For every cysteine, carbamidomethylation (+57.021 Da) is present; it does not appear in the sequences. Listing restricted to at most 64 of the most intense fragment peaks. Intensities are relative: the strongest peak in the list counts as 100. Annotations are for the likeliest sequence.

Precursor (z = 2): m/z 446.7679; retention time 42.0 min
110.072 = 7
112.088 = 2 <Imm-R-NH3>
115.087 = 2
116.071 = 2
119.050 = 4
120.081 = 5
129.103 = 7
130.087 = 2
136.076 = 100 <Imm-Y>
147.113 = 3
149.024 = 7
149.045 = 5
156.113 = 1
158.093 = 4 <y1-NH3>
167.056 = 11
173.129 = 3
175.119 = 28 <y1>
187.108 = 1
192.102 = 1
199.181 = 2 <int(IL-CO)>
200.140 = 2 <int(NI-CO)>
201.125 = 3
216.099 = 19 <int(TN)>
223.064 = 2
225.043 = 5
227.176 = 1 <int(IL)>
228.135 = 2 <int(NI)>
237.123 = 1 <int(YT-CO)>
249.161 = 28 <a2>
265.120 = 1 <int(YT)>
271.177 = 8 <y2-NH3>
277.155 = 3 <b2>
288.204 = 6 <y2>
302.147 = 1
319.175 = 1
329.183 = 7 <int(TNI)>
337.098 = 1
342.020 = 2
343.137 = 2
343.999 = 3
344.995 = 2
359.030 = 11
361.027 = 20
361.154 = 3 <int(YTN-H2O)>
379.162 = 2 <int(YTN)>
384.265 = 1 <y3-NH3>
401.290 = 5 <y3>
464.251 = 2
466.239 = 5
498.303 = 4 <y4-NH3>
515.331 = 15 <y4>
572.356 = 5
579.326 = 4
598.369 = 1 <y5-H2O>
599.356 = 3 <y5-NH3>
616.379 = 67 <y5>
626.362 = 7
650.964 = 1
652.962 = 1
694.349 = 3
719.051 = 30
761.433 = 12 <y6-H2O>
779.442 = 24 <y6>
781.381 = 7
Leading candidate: LYTNILR
Probability correct: 0.99
Mods: none
Chemical formula: C41H69N11O11
Calculated mass: 891.5178 Da
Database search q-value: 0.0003
Protein: Type III pantothenate kinase (coaX, A0A0B7GVM8)
Location: 34-40
Observed mass: 891.521 Da
Order taken from the database: none
Likely also present: ISDIFSGR (2+), giving b2 201.13, y3 319.18, y4 466.24, y5 579.33, y6 694.35, y7 781.38

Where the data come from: Recorded for this sample: material: cell pellet. The peptides come from proteins digested with trypsin. MS instrument: Q Exactive.